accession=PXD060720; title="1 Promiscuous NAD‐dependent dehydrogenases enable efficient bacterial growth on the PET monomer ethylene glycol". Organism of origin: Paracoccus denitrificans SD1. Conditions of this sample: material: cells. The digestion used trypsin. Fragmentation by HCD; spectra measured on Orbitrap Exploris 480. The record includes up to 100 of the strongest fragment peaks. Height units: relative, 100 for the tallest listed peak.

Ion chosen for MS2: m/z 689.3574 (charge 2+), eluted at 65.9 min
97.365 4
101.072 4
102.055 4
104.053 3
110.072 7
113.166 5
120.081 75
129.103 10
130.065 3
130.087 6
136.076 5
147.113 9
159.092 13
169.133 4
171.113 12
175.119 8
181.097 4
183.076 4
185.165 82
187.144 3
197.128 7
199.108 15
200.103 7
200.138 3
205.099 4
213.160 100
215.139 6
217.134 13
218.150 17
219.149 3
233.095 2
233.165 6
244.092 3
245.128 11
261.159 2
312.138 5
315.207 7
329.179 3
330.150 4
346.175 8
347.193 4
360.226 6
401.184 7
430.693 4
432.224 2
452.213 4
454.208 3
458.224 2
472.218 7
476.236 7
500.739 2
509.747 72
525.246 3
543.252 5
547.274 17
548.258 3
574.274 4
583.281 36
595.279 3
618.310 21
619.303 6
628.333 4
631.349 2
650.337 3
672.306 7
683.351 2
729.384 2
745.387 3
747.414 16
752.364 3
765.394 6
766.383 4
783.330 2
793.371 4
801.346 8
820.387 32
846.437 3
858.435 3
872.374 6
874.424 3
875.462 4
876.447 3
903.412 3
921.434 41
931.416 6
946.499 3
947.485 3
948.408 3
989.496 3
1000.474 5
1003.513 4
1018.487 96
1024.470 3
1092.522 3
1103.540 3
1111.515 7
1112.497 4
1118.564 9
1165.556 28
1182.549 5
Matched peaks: 102.055 immonium E; 104.053 immonium M; 120.081 immonium F; 129.103 y1-H2O+; 130.087 y1-NH3+; 147.113 y1+; 171.113 int. PT-CO; 181.097 int. PT-H2O; 185.165 a2+; 199.108 int. PT; 200.138 y2-H2O+; 205.099 int. TM-CO; 213.160 b2+; 217.134 int. FP-CO; 218.150 y2+; 233.095 int. TM; 245.128 int. FP; 312.138 int. PTM-H2O; 329.179 y3-H2O+; 330.150 int. PTM; 346.175 int. FPT; 347.193 y3+; 360.226 b3+; 401.184 int. PTMA; 452.213 y9-H2O++; 458.224 y4-H2O+; 476.236 y4+; 500.739 y10-H2O++; 509.747 y10++; 547.274 y5+; 574.274 y11-H2O++; 583.281 y11++; 618.310 y6+; 820.387 y8+; 921.434 y9+; 1000.474 y10-H2O+; 1018.487 y10+; 1165.556 y11+
Possible peptides: {"LVFPTMAAAEEAK": "99%"}
Mods: none
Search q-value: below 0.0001
Protein match: Putative peptidyl-prolyl cis-trans isomerase (Pden_2133, A1B3Y1)
Protein positions: 269-281
Organism: Paracoccus denitrificans
Precursor neutral mass: 1376.700 Da